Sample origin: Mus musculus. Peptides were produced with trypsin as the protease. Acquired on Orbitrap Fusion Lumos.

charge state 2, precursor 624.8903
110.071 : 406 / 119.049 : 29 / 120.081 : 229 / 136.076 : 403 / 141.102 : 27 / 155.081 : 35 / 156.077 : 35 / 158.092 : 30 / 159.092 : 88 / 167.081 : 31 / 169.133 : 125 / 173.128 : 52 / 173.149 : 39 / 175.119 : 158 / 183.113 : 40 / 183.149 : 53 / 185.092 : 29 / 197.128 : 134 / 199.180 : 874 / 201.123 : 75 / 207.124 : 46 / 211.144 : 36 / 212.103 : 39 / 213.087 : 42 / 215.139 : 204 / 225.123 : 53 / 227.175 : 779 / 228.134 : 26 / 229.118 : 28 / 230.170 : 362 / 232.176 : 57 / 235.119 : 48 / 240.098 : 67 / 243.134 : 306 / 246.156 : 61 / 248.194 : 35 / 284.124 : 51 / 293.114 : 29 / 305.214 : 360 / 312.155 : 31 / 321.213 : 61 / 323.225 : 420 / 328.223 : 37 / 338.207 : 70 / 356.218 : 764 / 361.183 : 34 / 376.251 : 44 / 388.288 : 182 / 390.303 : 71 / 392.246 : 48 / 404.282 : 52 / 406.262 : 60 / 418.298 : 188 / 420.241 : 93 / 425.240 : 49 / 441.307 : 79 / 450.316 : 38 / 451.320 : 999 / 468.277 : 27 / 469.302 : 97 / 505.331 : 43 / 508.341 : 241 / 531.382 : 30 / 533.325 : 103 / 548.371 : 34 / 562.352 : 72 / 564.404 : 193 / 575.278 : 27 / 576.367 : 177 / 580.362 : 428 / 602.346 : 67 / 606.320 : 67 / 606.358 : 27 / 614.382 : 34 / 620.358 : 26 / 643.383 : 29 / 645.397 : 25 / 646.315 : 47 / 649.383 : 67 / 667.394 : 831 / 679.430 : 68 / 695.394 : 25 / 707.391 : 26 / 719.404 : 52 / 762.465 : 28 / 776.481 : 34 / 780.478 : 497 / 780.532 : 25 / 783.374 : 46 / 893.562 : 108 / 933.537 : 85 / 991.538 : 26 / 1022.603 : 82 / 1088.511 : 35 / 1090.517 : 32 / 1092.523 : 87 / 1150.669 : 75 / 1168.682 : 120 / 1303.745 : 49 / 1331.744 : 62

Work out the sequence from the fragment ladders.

With m/z 624.8903 and charge 2+, the precursor has a neutral mass of 1247.766 Da.

y ions, from the C-terminus, starting at water plus a proton (19.018):
y1 451.320: +432.302 = K(+304.21)
y2 580.362: +129.042 = E
y3 667.394: +87.032 = S
y4 780.478: +113.084 = L/I
y5 893.562: +113.084 = L/I
y6 1022.603: +129.041 = E
Step from the final y ion to the whole peptide (MH+): 226.17 = perhaps L/I + L/I

b series, N-terminal end first, starting from the mass of a proton (1.007):
b2 227.175: +226.168 = perhaps L/I + L/I
b3 356.218: +129.043 = E
b4 469.302: +113.084 = L/I

Sequence with mass gaps: [226.168 Da]ELLSEK[TMTpro]. Mass does not tell L from I, so L stands for either.

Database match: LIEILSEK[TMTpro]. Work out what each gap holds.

Gap 226.168 -> LI (226.168)
The peptide's calculated mass is 1247.766 Da.

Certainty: firm, 99%
Assigned peaks:
y1	451.320
y2	580.362
y3	667.394
y4	780.478
y5	893.562
y6	1022.603
b2	227.175
b3	356.218
b4	469.302
y2-H2O	562.352
y3-H2O	649.383
y4-H2O	762.465
b3-H2O	338.207
a2	199.180
a3	328.223
a4	441.307
internal LS-CO	173.128
internal LS-H2O	183.113
internal LS	201.123
internal IE-CO	215.139
internal IE-H2O	225.123
internal IE	243.134
intact tag	305.214